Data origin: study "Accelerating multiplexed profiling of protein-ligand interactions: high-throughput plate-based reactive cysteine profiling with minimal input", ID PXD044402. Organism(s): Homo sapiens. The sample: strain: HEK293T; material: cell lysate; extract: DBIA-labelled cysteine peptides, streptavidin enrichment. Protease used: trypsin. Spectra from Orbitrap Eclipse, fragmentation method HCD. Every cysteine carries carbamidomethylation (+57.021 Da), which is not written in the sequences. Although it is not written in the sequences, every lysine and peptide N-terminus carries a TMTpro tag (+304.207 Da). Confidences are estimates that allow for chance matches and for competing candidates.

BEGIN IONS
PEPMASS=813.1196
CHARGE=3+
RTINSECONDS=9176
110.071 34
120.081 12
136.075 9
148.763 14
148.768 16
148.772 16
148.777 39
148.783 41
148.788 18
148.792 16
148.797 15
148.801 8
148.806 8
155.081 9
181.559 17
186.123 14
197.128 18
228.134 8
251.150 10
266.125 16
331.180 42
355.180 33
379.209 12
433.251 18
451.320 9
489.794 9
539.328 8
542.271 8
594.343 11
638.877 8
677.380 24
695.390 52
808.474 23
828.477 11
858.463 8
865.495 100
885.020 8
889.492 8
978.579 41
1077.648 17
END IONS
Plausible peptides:
* STTTIGLVQALGAHLYQNVF | 90%
Modifications: only the fixed ones
Chemical formula: C105[13C]7H178N26[15N]2O32
Monoisotopic mass: 2436.3337 Da
Error: +1.3 ppm
Share of listed intensity explained: 48%
Backbone bonds with an ion: 6 of 19
Specificity: one end was not made by the enzyme
Assigned peaks: 865.50 (b6), 695.39 (b4), 978.58 (b7), 110.07 (Imm-H), 677.38 (b4-H2O), 808.47 (b5), 1077.65 (b8), 266.13 (internal-GAH), 379.21 (internal-LGAH), 120.08 (Imm-F), 594.34 (b3), 251.15 (internal-HL), 136.08 (Imm-Y), 228.13 (internal-VQ), 542.27 (internal-HLYQ)